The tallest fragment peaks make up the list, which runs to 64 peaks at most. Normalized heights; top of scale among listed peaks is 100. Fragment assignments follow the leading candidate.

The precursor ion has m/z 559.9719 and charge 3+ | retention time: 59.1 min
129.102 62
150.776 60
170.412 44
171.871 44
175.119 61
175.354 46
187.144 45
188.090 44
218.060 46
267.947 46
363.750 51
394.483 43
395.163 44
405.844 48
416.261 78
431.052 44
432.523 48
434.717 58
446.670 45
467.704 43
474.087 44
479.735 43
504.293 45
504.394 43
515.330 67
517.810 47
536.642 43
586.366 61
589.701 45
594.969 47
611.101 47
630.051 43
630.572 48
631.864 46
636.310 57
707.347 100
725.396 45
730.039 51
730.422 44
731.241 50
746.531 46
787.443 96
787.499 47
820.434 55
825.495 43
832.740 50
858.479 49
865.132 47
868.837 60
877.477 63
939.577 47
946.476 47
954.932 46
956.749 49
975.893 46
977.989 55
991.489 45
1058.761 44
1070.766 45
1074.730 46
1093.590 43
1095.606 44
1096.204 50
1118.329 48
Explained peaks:
y1+	175.12
y4+	416.26
y5+	515.33
y6+	586.37
y8+	730.42
y9+	787.44
y10+	858.48
b7+	636.31
b8+	707.35
b9+	820.43
Sequence: AVGHAAEALAGGSAVVAAR
Assignment confidence: confident
Monoisotopic mass: 1676.8958 Da | Error: -1.2 ppm | Share of listed intensity explained: 21% | Protein: Uncharacterized protein (CHLRE_01g037650v5, A0A2K3E7B0) | Position in protein: 250-268 | Precursor neutral mass: 1676.894 Da | Order not fixed by the main ion series: A1-E7, G12-S13, V16-A18

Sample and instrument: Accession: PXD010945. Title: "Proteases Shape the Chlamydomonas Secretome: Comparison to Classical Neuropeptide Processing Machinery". Organism of origin: Chlamydomonas reinhardtii. Proteolytic enzyme: trypsin. Instrument used: Orbitrap Fusion.